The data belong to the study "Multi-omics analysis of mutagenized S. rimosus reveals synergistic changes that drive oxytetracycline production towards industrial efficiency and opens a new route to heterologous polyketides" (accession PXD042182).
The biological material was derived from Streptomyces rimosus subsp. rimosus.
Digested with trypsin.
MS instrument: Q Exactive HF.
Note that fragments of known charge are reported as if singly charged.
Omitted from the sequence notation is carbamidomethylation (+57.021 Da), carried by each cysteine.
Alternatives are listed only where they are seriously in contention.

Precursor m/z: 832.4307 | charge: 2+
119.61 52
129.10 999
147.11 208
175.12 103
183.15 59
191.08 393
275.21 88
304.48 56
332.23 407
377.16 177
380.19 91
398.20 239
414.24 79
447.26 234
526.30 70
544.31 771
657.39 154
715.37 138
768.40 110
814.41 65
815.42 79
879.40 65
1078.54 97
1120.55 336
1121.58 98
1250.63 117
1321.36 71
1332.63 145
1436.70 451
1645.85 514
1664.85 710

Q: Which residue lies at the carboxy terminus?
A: Lysine [K].

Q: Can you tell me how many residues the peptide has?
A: It has 15 residues.

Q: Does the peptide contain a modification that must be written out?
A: Yes, it bears deamidation on N12.

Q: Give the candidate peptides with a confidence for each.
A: KVGETAEYELPN[Deamidated]GKK
Posterior probability: 0.99

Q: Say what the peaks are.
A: 147.11 [y1], 275.21 [y2], 332.23 [y3], 447.26 [y4], 544.31 [y5], 657.39 [y6], 1078.54 [y9], 1250.63 [y11], 1436.70 [y13], 768.40 [y14²⁺], 414.24 [b4], 715.37 [b7], 1120.55 [b10], 1332.63 [b12], 129.10 [y1-H2O], 398.20 [PN[Deamidated]GK internal]

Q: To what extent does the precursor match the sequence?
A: The calculated m/z equals 832.4305; accordingly, the error equals +0.2 ppm.